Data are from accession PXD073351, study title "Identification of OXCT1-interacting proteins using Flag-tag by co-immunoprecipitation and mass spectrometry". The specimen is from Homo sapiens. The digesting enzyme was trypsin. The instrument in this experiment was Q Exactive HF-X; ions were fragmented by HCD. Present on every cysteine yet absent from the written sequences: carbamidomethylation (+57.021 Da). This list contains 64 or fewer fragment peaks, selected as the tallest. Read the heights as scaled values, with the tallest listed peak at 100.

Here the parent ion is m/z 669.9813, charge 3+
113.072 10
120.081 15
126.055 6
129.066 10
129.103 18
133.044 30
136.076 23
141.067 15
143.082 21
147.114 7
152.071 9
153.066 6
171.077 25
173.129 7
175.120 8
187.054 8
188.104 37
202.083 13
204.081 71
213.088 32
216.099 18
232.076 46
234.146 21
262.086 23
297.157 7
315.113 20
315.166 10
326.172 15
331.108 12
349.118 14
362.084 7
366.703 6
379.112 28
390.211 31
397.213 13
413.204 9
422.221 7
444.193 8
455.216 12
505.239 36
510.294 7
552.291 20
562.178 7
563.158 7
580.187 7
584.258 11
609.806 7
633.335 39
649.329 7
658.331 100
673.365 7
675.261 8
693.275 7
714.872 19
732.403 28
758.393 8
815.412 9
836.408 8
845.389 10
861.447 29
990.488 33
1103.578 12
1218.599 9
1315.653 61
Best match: CAM(+15.99)NSLPDIEEVKDQSR (99%)
Modifications: oxidation on M3; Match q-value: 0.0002; Protein's organism: Homo sapiens; Observed mass: 2006.922 Da; Stretches of unproven order: C1-A2, Q15-S16
Interpreted peaks:
113.072 10 none
120.081 15 none
126.055 6 none
129.066 10 none
129.103 18 none
133.044 30 a1
136.076 23 none
141.067 15 none
143.082 21 none
147.114 7 none
152.071 9 none
153.066 6 none
171.077 25 none
173.129 7 none
175.120 8 y1
187.054 8 none
188.104 37 int QS-CO
202.083 13 int NS
204.081 71 a2
213.088 32 int PD
216.099 18 int QS
232.076 46 b2
234.146 21 none
262.086 23 int M(+15.99)N
297.157 7 int NSL-H2O
315.113 20 b3-CH4SO
315.166 10 int NSL
326.172 15 int LPD
331.108 12 int M(+15.99)NS-H2O
349.118 14 int M(+15.99)NS
362.084 7 none
366.703 6 y6^2
379.112 28 b3
390.211 31 y3
397.213 13 none
413.204 9 int SLPD
422.221 7 y7-H2O^2
444.193 8 none
455.216 12 int PDIE
505.239 36 y4
510.294 7 none
552.291 20 y9^2
562.178 7 b5-H2O
563.158 7 b5-NH3
580.187 7 b5
584.258 11 int PDIEE
609.806 7 y10^2
633.335 39 y5
649.329 7 y11-H2O^2
658.331 100 y11^2
673.365 7 none
675.261 8 b6-H2O
693.275 7 b6
714.872 19 y12^2
732.403 28 y6
758.393 8 y13^2
815.412 9 y14^2
836.408 8 none
845.389 10 none
861.447 29 y7
990.488 33 y8
1103.578 12 y9
1218.599 9 y10
1315.653 61 y11